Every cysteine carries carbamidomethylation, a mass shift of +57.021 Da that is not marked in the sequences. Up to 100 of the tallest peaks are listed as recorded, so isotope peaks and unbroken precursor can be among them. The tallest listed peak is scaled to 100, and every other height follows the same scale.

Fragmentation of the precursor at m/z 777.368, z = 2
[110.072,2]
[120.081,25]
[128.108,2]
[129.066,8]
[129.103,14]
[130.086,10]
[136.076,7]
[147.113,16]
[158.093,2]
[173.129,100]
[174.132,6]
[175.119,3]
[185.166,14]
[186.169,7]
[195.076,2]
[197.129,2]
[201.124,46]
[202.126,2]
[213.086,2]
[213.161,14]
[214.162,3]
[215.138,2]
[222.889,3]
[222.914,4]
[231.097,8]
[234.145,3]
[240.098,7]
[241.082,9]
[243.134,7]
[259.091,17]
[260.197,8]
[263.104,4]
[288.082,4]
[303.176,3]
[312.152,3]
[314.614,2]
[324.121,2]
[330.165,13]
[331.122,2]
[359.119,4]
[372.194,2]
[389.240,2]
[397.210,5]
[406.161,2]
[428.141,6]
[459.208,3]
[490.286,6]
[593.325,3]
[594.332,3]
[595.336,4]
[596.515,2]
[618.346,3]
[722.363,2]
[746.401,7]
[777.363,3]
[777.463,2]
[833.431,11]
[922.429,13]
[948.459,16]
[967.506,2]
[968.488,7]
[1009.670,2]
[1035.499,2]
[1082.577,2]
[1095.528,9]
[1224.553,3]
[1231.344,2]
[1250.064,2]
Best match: SLEEFDSGAQTEIK
Est. probability: 99%
Not ruled out: none close
Modifications: none | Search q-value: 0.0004 | Measured neutral mass: 1552.721 Da | Residues the ladder does not order: S1-L2, G8-A9
Annotated peaks: 120.081 Imm-F, 129.066 int(GA), 129.103 y1-18, 130.086 y1-17, 147.113 y1, 173.129 a2, 174.132 a2 isotope, 201.124 b2, 202.126 b2 isotope, 213.086 int(TE-18), 215.138 int(LE-28), 231.097 int(TE), 241.082 int(EE-18), 243.134 int(LE), 259.091 int(EE), 260.197 y2, 263.104 int(FD), 312.152 b3-18, 330.165 b3, 331.122 int(DSGA), 389.240 y3, 406.161 int(EEF), 459.208 b4, 490.286 y4, 618.346 y5, 746.401 y7, 777.363 precursor^2+, 833.431 y8, 948.459 y9, 1095.528 y10

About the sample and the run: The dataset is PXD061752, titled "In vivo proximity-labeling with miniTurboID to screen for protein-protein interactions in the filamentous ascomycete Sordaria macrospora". The specimen is from Sordaria macrospora. Sample conditions: material: mycelium, biotin affinity-enriched proteins; medium: Biomalt maize medium. The digest was prepared with trypsin. The mass spectrometer was Q Exactive HF. These are deconvoluted peaks, so an ion of higher charge, the precursor included, can appear at its 1+ m/z.